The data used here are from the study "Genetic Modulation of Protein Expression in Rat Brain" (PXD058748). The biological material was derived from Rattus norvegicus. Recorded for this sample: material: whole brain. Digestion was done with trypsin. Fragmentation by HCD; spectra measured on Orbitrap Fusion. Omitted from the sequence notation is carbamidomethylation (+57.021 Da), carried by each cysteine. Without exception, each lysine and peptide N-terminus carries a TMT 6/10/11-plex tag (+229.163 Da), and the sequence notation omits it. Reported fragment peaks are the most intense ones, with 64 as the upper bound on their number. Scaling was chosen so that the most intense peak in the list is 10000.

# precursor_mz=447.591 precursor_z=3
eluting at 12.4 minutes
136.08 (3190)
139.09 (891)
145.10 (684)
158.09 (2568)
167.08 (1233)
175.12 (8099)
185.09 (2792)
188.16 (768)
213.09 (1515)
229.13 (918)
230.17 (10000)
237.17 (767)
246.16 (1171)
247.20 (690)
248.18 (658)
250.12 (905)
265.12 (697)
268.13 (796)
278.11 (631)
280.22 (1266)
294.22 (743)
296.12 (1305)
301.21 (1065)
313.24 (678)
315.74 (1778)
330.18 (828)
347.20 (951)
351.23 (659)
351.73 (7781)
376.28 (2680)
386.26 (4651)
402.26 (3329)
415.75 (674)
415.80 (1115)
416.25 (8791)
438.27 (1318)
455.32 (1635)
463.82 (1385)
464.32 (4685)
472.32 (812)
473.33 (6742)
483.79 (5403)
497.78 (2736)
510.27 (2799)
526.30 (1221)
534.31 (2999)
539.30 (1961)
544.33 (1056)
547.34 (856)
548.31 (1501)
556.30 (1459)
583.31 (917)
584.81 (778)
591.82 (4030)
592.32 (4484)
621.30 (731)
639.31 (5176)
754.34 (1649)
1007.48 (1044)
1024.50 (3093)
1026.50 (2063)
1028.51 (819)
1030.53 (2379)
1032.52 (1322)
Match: KDEYTAR
Probability: 0.99
Next best: none
PTMs: only the fixed ones
Molecular formula: C53[13C]8H99N13[15N]2O18
Calculated mass: 1339.7502 Da
Share of listed intensity explained: 43%
Cleavages seen: 6 of 6
Species: Rattus norvegicus
Neutral mass: 1339.751 Da
Residues the ladder does not order: none
Peak identities: 175.12 (y1 +R), 246.16 (y2 +A), 347.20 (y3 +T), 510.27 (y4 +Y), 639.31 (y5 +E), 754.34 (y6 +D), 294.22 (b1++ +K), 351.73 (b2++ +D), 416.25 (b3++ +E), 497.78 (b4++ +Y), 548.31 (b5++ +T), 158.09 (y1-NH3), 229.13 (y2-NH3), 330.18 (y3-NH3), 621.30 (y5-H2O), 539.30 (b5-H2O++), 136.08 (immonium Y), 230.17 (intact tag)